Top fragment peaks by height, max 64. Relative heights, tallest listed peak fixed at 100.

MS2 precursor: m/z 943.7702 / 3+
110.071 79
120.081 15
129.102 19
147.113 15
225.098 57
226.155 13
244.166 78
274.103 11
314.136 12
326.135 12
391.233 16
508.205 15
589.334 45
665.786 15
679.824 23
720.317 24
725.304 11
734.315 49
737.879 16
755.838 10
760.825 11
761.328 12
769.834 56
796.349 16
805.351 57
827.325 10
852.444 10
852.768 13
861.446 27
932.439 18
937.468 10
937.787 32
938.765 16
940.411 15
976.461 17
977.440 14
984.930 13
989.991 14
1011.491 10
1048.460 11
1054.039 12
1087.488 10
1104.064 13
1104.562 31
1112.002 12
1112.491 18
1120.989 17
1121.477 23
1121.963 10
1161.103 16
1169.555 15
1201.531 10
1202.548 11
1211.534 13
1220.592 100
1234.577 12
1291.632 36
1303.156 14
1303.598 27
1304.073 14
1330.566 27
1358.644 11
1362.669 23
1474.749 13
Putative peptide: HSHMNGYLFNEHAAPFDGSQPTFPK, confident, 99%
PTMs: none
Theoretical neutral mass: 2828.2765 Da
Explained intensity: 62%
Organism: Akkermansia muciniphila
Observed mass: 2828.289 Da
Order taken from the database: H1-S2, M4-Y7, P15-D17, G18-Q20, P21-T22
Fragment annotation:
110.071  H immonium
120.081  F immonium
129.102  y1-H2O
147.113  y1
225.098  b2
226.155  y2-H2O
244.166  y2
391.233  y3
589.334  y5
665.786  b11++
725.304  b12-H2O++
734.315  b12++
760.825  b13-H2O++
761.328  b13-NH3++
769.834  b13++
796.349  b14-H2O++
805.351  b14++
827.325  b7
861.446  y8
940.411  b8
984.930  b17++
1087.488  b9
1120.989  b20++
1201.531  b10
1220.592  y11
1234.577  y22++
1291.632  y12
1330.566  b11
1362.669  y13

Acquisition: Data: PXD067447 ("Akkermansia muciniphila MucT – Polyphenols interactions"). The sample comes from Akkermansia muciniphila ATCC BAA-835. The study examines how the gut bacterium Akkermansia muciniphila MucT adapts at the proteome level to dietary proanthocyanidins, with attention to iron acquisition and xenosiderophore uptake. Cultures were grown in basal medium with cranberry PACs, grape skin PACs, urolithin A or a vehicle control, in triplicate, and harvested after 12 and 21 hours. Experimental condition: strain: MucT (ATCC BAA-835); material: cells; medium: basal medium; treatment: vehicle control; time: 21 h. The protease used was trypsin. MS/MS on Orbitrap Exploris 480, fragmentation by HCD.